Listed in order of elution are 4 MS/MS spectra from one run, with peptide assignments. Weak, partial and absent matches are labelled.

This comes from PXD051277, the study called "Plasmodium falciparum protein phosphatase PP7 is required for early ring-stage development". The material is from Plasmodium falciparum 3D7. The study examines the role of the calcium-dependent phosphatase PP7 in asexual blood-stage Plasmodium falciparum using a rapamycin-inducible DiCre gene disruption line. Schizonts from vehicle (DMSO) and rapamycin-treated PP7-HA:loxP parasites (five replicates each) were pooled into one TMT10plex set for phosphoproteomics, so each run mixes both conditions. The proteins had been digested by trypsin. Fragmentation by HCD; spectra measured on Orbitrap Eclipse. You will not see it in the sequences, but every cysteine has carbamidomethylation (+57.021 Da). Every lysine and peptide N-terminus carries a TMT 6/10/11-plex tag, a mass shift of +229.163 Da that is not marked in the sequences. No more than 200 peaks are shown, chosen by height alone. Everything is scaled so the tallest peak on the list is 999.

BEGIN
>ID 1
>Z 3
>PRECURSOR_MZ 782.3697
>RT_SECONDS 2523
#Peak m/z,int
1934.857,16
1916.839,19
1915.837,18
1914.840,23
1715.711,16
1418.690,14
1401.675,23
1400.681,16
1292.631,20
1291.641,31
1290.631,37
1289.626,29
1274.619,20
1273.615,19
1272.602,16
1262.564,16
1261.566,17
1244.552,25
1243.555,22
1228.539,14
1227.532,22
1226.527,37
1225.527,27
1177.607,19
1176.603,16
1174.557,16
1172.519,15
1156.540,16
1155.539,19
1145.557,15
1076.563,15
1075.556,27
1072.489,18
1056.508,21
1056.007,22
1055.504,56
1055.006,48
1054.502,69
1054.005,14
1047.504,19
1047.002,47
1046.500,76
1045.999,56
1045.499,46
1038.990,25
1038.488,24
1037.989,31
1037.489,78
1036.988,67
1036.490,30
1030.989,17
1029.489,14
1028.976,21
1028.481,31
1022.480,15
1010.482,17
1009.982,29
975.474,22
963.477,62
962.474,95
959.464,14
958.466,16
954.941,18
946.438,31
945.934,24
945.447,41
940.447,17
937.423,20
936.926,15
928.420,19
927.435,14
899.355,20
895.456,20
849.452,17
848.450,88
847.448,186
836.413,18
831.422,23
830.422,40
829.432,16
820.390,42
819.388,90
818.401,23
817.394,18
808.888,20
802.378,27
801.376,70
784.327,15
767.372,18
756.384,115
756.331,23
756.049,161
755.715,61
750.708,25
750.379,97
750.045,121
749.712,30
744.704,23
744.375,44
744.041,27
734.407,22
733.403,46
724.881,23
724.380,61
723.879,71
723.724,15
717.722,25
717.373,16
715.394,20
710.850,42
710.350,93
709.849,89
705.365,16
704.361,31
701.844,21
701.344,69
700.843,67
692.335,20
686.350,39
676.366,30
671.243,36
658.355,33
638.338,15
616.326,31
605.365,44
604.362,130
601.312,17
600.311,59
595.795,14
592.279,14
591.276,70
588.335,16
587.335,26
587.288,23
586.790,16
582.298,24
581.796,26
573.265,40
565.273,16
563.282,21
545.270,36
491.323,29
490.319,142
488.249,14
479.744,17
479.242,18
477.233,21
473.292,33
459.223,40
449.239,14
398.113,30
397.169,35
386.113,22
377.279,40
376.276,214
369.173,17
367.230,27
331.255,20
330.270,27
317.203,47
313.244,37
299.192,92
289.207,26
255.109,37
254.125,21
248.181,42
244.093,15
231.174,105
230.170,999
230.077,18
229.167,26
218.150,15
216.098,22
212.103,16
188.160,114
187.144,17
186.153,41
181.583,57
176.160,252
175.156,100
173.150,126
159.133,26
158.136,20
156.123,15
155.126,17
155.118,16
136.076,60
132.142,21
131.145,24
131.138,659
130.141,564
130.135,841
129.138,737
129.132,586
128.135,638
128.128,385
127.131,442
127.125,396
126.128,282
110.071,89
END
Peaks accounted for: reporter ion = 126.13 | reporter ion = 127.13 | reporter ion = 127.13 | reporter ion = 128.13 | reporter ion = 128.14 | reporter ion = 129.13 | reporter ion = 129.14 | reporter ion = 130.14 | reporter ion = 130.14 | reporter ion = 131.14 | reporter ion = 131.15 | reporter ion 13C = 132.14 | intact tag = 230.17 | intact tag 13C = 231.17 | a(1) = 369.17 | y(1) = 376.28 | y(1) 13C = 377.28 | b(1) = 397.17 | b(2)-H3PO4 = 459.22 | y(2)-NH3 = 473.29 | b(6)-H3PO4^2 = 479.24 | b(6)-H3PO4^2 13C = 479.74 | y(2) = 490.32 | y(2) 13C = 491.32 | b(3)-H3PO4 = 573.27 | b(8)-H3PO4^2 = 586.79 | b(8)-H3PO4^2 13C = 587.29 | y(3)-NH3 = 587.34 | y(3)-NH3 13C = 588.34 | y(3) = 604.36 | y(3) 13C = 605.37 | b(3) = 671.24 | b(4)-H3PO4 = 686.35 | b(10)-H3PO4^2 = 700.84 | b(10)-H3PO4^2 13C = 701.34 | b(10)-H3PO4^2 13C2 = 701.84 | y(4)-H2O = 715.39 | y(10)^2 = 723.88 | y(10)^2 13C = 724.38 | y(10)^2 13C2 = 724.88 | y(4) = 733.40 | y(4) 13C = 734.41 | precursor-H3PO4^3 = 749.71 | a(4) = 756.33 | b(4) = 784.33 | b(5)-H3PO4 = 801.38 | b(5)-H3PO4 13C = 802.38 | y(5)-H2O = 829.43 | y(5)-NH3 = 830.42 | y(5)-NH3 13C = 831.42 | y(5) = 847.45 | y(5) 13C = 848.45 | y(5) 13C2 = 849.45 | b(5) = 899.36 | y(6)-NH3 = 945.45 | y(6) = 962.47 | y(6) 13C = 963.48 | y(7) = 1075.56 | y(7) 13C = 1076.56 | y(8) = 1176.60 | y(8) 13C = 1177.61 | y(9)-NH3 = 1273.62 | y(9)-NH3 13C = 1274.62 | b(10)-H3PO4 = 1400.68 | b(10)-H3PO4 13C = 1401.68
Proposed peptide: S[Phospho]CNIDRNTIDNENNK
Reliability: fair, 70%
Alternatives: SCNIDRNT[Phospho]IDNENNK (speculative, 30%)
Source protein: Uncharacterized protein (PF3D7_0508900, Q8I414)

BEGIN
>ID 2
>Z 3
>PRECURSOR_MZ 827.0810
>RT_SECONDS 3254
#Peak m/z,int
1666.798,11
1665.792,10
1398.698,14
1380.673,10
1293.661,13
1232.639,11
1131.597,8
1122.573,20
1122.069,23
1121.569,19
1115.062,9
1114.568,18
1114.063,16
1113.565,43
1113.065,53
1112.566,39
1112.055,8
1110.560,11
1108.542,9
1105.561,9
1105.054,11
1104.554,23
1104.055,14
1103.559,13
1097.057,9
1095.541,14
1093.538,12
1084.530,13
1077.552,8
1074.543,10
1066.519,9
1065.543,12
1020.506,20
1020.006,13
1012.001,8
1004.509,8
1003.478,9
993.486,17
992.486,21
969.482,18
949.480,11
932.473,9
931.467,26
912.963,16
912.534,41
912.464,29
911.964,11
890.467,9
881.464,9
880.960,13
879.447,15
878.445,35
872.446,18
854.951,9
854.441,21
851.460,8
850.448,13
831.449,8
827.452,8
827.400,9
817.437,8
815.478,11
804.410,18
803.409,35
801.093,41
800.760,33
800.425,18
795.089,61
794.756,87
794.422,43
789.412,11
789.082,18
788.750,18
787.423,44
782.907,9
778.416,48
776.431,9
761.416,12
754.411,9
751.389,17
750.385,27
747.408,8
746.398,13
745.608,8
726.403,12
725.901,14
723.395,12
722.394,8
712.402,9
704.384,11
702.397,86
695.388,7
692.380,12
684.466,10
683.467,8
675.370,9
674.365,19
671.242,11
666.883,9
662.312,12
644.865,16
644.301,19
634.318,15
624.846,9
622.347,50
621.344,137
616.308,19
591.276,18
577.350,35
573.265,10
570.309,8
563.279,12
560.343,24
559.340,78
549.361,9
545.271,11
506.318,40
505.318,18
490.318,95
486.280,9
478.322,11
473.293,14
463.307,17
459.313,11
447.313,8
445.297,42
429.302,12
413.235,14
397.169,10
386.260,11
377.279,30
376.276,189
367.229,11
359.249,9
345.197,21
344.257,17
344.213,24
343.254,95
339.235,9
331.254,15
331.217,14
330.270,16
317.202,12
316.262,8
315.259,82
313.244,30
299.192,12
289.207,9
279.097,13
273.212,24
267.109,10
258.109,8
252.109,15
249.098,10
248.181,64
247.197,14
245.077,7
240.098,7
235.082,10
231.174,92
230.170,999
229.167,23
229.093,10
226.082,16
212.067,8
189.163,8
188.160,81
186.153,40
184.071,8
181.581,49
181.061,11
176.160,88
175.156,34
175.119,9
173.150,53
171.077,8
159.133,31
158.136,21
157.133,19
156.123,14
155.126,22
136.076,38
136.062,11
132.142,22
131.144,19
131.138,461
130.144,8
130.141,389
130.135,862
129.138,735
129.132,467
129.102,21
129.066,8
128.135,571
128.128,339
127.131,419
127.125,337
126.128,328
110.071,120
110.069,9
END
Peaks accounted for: reporter ion = 126.13 | reporter ion = 127.13 | reporter ion = 127.13 | reporter ion = 128.13 | reporter ion = 128.14 | reporter ion = 129.13 | reporter ion = 129.14 | reporter ion = 130.14 | reporter ion = 130.14 | reporter ion = 130.14 | reporter ion = 131.14 | reporter ion = 131.14 | reporter ion 13C = 132.14 | immonium Y = 136.08 | intact tag = 230.17 | intact tag 13C = 231.17 | a(1) = 315.26 | a(1) 13C = 316.26 | b(1) = 343.25 | b(1) 13C = 344.26 | y(1)-NH3 = 359.25 | y(1) = 376.28 | y(1) 13C = 377.28 | y(2)-H3PO4 = 445.30 | a(2) = 478.32 | b(2) = 506.32 | y(3)-H3PO4 = 559.34 | y(3)-H3PO4 13C = 560.34 | b(3) = 621.34 | b(3) 13C = 622.35 | y(7)-H3PO4^2 = 644.87 | y(4)-H3PO4 = 674.37 | y(4)-H3PO4 13C = 675.37 | y(8)-H3PO4^2 = 695.39 | a(4) = 722.39 | b(8)^2 = 725.90 | b(8)^2 13C = 726.40 | b(4) = 750.39 | b(4) 13C = 751.39 | precursor-H3PO4^3 = 794.42 | precursor-H3PO4^3 13C = 794.76 | precursor-H3PO4^3 13C2 = 795.09 | y(5)-H3PO4 = 803.41 | y(5)-H3PO4 13C = 804.41 | a(5) = 850.45 | b(5) = 878.45 | b(5) 13C = 879.45 | y(11)-H3PO4^2 = 880.96 | y(11)-H3PO4^2 13C = 881.46 | b(11)^2 = 911.96 | y(6)-H3PO4 = 931.47 | y(6)-H3PO4 13C = 932.47 | b(6) = 992.49 | b(6) 13C = 993.49 | y(13)-H3PO4^2 = 1020.01 | y(13)-H3PO4^2 13C = 1020.51 | a(7) = 1065.54 | b(7) = 1093.54
Proposed peptide: LYDEQNTKQEDNS[Phospho]K
Reliability: firm, 99%
Calculated mass: 2478.2248 Da; Source protein: DnaJ protein, putative (PF3D7_1411300, Q8ILY2); Order taken from the database: Q9-D11, N12-S13

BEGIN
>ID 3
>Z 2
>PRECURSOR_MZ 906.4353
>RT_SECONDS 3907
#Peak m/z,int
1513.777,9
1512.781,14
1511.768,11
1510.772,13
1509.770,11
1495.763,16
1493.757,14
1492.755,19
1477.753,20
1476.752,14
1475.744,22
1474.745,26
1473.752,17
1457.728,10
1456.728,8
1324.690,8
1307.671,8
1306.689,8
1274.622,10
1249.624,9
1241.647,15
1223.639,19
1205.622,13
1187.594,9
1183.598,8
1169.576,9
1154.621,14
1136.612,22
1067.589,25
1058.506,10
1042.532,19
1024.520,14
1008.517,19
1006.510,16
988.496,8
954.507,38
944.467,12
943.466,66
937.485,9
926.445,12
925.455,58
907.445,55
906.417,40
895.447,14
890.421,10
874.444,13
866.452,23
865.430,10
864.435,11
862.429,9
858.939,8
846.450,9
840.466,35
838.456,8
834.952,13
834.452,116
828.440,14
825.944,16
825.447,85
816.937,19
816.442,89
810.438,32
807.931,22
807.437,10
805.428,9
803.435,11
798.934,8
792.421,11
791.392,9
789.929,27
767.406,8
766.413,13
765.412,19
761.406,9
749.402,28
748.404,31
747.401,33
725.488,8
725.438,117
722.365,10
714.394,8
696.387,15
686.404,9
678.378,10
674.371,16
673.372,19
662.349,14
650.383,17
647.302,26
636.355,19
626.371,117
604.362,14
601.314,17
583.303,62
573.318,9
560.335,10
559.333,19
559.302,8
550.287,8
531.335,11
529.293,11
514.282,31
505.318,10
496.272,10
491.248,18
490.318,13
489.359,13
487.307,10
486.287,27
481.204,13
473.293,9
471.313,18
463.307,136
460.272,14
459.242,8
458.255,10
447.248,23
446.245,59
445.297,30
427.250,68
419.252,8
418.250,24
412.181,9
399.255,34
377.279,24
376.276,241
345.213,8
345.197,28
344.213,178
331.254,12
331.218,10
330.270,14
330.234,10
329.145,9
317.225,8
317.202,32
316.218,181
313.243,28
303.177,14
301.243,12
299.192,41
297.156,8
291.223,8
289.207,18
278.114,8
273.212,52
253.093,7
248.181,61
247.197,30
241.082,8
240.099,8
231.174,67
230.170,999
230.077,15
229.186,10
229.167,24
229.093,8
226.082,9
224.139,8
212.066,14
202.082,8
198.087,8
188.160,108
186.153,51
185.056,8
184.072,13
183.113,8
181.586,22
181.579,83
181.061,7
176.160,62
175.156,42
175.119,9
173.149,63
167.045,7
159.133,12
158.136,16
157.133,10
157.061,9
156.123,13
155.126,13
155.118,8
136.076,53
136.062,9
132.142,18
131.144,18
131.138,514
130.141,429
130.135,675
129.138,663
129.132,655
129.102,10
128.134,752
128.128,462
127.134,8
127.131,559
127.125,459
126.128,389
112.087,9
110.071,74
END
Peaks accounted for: reporter ion = 126.13 | reporter ion = 127.13 | reporter ion = 127.13 | reporter ion = 127.13 | reporter ion = 128.13 | reporter ion = 128.13 | reporter ion = 129.13 | reporter ion = 129.14 | reporter ion = 130.14 | reporter ion = 130.14 | reporter ion = 131.14 | reporter ion = 131.14 | reporter ion 13C = 132.14 | immonium Y = 136.08 | intact tag = 230.17 | intact tag 13C = 231.17 | a(1) = 316.22 | NDV internal = 329.15 | b(1) = 344.21 | b(1) 13C = 345.21 | y(1) = 376.28 | y(1) 13C = 377.28 | b(2)-CH4SO = 427.25 | y(2)-H2O = 445.30 | y(2) = 463.31 | b(2) = 491.25 | y(3) = 626.37 | b(4)-H3PO4 = 647.30 | y(4) = 725.44 | y(5) = 840.47 | y(6)-NH3 = 937.49 | y(6) = 954.51 | y(7) = 1067.59 | y(8)-H2O = 1136.61 | y(8) = 1154.62 | y(9)-H3PO4 = 1223.64
Proposed peptide: NM[Oxidation]S[Phospho]SLNDVYSK
Reliability: fair, 80%
Alternatives: NM[Oxidation]SS[Phospho]LNDVYSK (speculative, 15%)
Source protein: Uncharacterized protein (PF3D7_0418300, Q8I1Q4)

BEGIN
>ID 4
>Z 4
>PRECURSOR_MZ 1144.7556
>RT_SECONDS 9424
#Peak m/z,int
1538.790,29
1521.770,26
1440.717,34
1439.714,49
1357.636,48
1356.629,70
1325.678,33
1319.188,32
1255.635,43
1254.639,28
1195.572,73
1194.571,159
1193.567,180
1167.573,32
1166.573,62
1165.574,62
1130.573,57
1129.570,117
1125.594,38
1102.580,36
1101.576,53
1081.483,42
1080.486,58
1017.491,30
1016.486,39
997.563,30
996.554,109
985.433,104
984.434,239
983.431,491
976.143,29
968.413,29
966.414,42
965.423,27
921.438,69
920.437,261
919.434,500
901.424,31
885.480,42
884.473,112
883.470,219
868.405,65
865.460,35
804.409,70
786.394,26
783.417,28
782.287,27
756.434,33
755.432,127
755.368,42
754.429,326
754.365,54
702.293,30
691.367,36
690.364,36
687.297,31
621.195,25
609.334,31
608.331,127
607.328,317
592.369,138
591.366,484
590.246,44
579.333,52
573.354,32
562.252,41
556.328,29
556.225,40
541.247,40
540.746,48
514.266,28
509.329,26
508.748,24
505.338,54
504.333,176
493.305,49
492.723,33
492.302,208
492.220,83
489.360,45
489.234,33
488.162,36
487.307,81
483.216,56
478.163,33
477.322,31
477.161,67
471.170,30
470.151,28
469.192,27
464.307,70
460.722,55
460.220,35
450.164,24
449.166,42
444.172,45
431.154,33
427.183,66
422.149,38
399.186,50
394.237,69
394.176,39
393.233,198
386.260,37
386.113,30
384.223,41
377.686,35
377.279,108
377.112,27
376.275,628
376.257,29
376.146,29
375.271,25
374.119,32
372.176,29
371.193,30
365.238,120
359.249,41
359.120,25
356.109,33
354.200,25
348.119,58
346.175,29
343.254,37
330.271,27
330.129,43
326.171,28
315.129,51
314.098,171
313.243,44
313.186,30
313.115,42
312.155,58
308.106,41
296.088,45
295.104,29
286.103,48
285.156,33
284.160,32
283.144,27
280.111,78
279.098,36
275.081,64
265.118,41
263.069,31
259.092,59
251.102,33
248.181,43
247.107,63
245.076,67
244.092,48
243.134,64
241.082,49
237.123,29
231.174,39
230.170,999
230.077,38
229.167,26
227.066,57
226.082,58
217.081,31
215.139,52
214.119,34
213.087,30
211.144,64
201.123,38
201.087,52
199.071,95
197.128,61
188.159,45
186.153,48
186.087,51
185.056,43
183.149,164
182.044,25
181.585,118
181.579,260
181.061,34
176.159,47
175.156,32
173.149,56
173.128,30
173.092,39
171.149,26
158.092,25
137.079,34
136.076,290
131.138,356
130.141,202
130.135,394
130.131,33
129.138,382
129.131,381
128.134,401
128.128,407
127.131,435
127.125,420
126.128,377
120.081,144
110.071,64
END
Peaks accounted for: immonium F = 120.08 | reporter ion = 126.13 | reporter ion = 127.13 | reporter ion = 127.13 | reporter ion = 128.13 | reporter ion = 128.13 | reporter ion = 129.13 | reporter ion = 129.14 | reporter ion = 130.13 | reporter ion = 130.14 | reporter ion = 130.14 | reporter ion = 131.14 | immonium Y = 136.08 | immonium Y 13C = 137.08 | NA-CO internal = 158.09 | AE-CO internal = 173.09 | TV-CO internal = 173.13 | PI-CO internal = 183.15 | NA internal = 186.09 | AE internal = 201.09 | TV internal = 201.12 | PI internal = 211.14 | DP internal = 213.09 | VN internal = 214.12 | EI-CO internal = 215.14 | ED-CO internal = 217.08 | EN-H2O internal = 226.08 | ED-H2O internal = 227.07 | ND internal = 230.08 | intact tag = 230.17 | intact tag 13C = 231.17 | YT-CO internal = 237.12 | EE-H2O internal = 241.08 | EI internal = 243.13 | EN internal = 244.09 | ED internal = 245.08 | YT-H2O internal = 247.11 | YS internal = 251.10 | EE internal = 259.09 | DM[Oxidation] internal = 263.07 | YT internal = 265.12 | NC internal = 275.08 | YD internal = 279.10 | CF-CO internal = 280.11 | VNA internal = 285.16 | CF internal = 308.11 | VVN internal = 313.19 | NAE internal = 315.13 | DPI internal = 326.17 | AEE internal = 330.13 | EDE-H2O internal = 356.11 | DEN internal = 359.12 | y(1)-NH3 = 359.25 | a(1) = 365.24 | EIE internal = 372.18 | EDE internal = 374.12 | y(1) = 376.28 | DM[Oxidation]N internal = 377.11 | y(1) 13C = 377.28 | VVNA internal = 384.22 | b(1) = 393.23 | b(1) 13C = 394.24 | NCF internal = 422.15 | NAEE internal = 444.17 | a(2) = 464.31 | CFY internal = 471.17 | y(2)-NH3 = 487.31 | EDEN internal = 488.16 | DPIY internal = 489.23 | b(2) = 492.30 | b(2) 13C = 493.31 | y(2) = 504.33 | y(2) 13C = 505.34 | y(3)-H2O = 573.35 | a(3) = 579.33 | y(3) = 591.37 | y(3) 13C = 592.37 | b(3) = 607.33 | b(3) 13C = 608.33 | b(3) 13C2 = 609.33 | b(4)-CH4SO = 690.36 | b(4) = 754.37 | y(4) = 754.43 | b(4) 13C = 755.37 | y(4) 13C = 755.43 | y(4) 13C2 = 756.43 | b(5)-CH4SO = 804.41 | y(5)-H2O = 865.46 | b(5) = 868.41 | y(5) = 883.47 | y(5) 13C = 884.47 | y(5) 13C2 = 885.48 | b(6)-CH4SO = 919.43 | b(6)-CH4SO 13C = 920.44 | b(6)-CH4SO 13C2 = 921.44 | b(6)-H2O = 965.42 | b(6)-NH3 = 966.41 | b(6) = 983.43 | b(6) 13C = 984.43 | b(6) 13C2 = 985.43 | y(6) = 996.55 | y(6) 13C = 997.56 | b(7)-CH4SO = 1016.49 | b(7)-CH4SO 13C = 1017.49 | b(7) = 1080.49 | b(7) 13C = 1081.48 | y(7) = 1125.59 | b(8)-CH4SO = 1129.57 | b(8)-CH4SO 13C = 1130.57 | a(8) = 1165.57 | a(8) 13C = 1166.57 | a(8) 13C2 = 1167.57 | b(8) = 1193.57 | b(8) 13C = 1194.57 | b(8) 13C2 = 1195.57 | y(8) = 1254.64 | y(9) = 1325.68 | b(9) = 1356.63 | b(9) 13C = 1357.64 | y(10) = 1439.71 | y(10) 13C = 1440.72 | y(11)-NH3 = 1521.77 | y(11) = 1538.79
Proposed peptide: YVDM[Oxidation]NDPIYDS[Phospho]EIEDENCFYTVVNAEEIEYSQK
Reliability: tentative, 55%
Alternatives: YVDM[Oxidation]NDPIYDSEIEDENCFYT[Phospho]VVNAEEIEYSQK (speculative, 25%); YVDM[Oxidation]NDPIYDSEIEDENCFY[Phospho]TVVNAEEIEYSQK (speculative, 15%)
Source protein: MA3 domain-containing protein, putative (PF3D7_1457300, Q8IKQ7)